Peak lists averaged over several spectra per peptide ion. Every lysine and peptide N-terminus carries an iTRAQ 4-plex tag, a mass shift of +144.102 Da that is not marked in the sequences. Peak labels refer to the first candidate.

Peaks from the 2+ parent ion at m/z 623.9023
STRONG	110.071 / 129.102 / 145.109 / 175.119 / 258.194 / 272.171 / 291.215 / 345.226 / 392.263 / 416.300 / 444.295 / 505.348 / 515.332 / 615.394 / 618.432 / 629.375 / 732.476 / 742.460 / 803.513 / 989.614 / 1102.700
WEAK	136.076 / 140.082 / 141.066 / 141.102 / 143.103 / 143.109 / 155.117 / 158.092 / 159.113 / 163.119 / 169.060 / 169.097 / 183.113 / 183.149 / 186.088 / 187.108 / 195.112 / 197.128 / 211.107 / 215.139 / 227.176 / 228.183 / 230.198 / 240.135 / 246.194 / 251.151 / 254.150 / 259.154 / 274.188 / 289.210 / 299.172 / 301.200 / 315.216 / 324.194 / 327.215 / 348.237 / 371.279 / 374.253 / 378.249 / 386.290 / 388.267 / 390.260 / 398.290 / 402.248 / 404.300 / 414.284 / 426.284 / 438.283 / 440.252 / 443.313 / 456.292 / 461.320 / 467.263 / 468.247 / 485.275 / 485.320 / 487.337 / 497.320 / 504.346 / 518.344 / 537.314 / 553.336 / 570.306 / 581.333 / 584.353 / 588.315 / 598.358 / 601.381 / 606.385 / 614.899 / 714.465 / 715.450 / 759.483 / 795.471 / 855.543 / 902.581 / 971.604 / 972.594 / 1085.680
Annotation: 291.215 y1 | 392.263 y2 | 505.348 y3 | 618.432 y4 | 732.476 y5 | 803.513 y6 | 902.581 y7 | 989.614 y8 | 258.194 b1 | 345.226 b2 | 444.295 b3 | 515.332 b4 | 629.375 b5 | 742.460 b6 | 855.543 b7 | 274.188 y1-NH3 | 374.253 y2-H2O | 487.337 y3-H2O | 714.465 y5-H2O | 715.450 y5-NH3 | 971.604 y8-H2O | 972.594 y8-NH3 | 327.215 b2-H2O | 426.284 b3-H2O | 497.320 b4-H2O | 230.198 a1 | 416.300 a3 | 601.381 a5 | 614.899 precursor-H2O^2 | 615.394 precursor-NH3^2 | 158.092 AN-CO internal | 159.113 SV-CO internal | 169.097 SV-H2O internal | 186.088 AN internal | 187.108 SV internal | 197.128 LT-H2O internal | 215.139 LT internal | 227.176 LL internal | 299.172 ANL internal | 145.109 tag ion
Putative IDs: {"ISVANLLTK": "99%"}
Mods: only the fixed ones; Formula: C51[13C]6H103N13[15N]2O15; Intensity explained: 67%; Cleavages seen: 8 of 8

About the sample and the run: The material is from Plasmodium falciparum. Ions fragmented via HCD.